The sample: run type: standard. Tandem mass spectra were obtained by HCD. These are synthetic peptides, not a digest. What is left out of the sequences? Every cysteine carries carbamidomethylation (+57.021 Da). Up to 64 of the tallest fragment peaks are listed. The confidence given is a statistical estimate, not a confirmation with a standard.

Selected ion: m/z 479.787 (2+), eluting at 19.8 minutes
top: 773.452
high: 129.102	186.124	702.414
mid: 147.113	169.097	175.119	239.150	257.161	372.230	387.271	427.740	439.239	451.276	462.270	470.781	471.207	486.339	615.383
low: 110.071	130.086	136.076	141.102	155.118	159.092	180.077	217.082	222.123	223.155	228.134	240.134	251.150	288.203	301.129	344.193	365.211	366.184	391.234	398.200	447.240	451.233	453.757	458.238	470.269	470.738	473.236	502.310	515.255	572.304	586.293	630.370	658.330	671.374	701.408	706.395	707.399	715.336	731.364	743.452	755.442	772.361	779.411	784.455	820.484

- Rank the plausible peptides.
  GKASEVVLR
Est. probability: 99%
Could also be: n/a

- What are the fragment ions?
  175.119 (y1), 288.203 (y2), 387.271 (y3), 486.339 (y4), 615.383 (y5), 702.414 (y6), 773.452 (y7), 451.276 (y8(2+)), 186.124 (b2), 257.161 (b3), 344.193 (b4), 473.236 (b5), 572.304 (b6), 671.374 (b7), 784.455 (b8), 755.442 (y7-H2O), 169.097 (b2-NH3), 239.150 (b3-H2O), 240.134 (b3-NH3), 470.781 (precursor-H2O(2+)), 217.082 (int SE)

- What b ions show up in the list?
  b2, b3, b4, b5, b6, b7 and b8.

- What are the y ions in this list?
  y1, y2, y3, y4, y5, y6, y7 and y8.